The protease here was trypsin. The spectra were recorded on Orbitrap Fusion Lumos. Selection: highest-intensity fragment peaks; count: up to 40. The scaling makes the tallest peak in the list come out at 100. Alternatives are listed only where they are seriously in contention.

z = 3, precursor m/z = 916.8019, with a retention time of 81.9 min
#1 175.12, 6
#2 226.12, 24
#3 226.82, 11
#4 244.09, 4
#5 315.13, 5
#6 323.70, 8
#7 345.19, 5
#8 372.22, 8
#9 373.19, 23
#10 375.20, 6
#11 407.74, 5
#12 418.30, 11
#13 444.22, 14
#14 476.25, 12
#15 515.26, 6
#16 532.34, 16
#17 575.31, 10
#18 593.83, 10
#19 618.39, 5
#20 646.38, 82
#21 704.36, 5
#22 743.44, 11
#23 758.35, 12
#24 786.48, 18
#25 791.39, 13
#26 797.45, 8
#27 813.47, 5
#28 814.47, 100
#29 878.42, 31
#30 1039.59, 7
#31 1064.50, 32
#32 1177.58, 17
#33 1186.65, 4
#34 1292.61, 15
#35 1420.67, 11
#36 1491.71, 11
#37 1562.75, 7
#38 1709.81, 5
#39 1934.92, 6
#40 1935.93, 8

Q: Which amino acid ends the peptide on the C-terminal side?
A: Arginine [R].

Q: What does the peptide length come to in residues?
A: 22 residues in total.

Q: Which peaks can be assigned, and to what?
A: 175.12 = y1 +R | 375.20 = y3 +AE | 476.25 = y4 +T | 575.31 = y5 +V | 704.36 = y6 +E | 791.39 = y7 +S | 878.42 = y8 +S | 1064.50 = y9 +W | 1177.58 = y10 +L | 1292.61 = y11 +D | 1420.67 = y12 +Q | 1491.71 = y13 +A | 1562.75 = y14 +A | 1709.81 = y15 +F | 1934.92 = y17 +PQ | 418.30 = b1 +[+304.2071]-L | 532.34 = b2 +N | 646.38 = b3 +N | 743.44 = b4 +P | 814.47 = b5 +A | 1039.59 = b7 +PQ | 1186.65 = b8 +F | 797.45 = b5-NH3 | 618.39 = a3 | 786.48 = a5 | 226.12 = int(PQ) | 244.09 = int(QD) | 315.13 = int(AQD) | 373.19 = int(PQF) | 444.22 = int(APQF) | 515.26 = int(PQFAA) | 1935.93 = y17 isotope

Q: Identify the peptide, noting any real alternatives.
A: [+304.2071]-LNNPAPQFAAQDLWSSEVTAER
Chance of being right: 0.99
Competing matches: none in contention

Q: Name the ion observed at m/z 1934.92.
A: The ion observed at m/z 1934.92 is y17. It represents the last 17 residues (PQFAAQDLWSSEVTAER), charge 1+.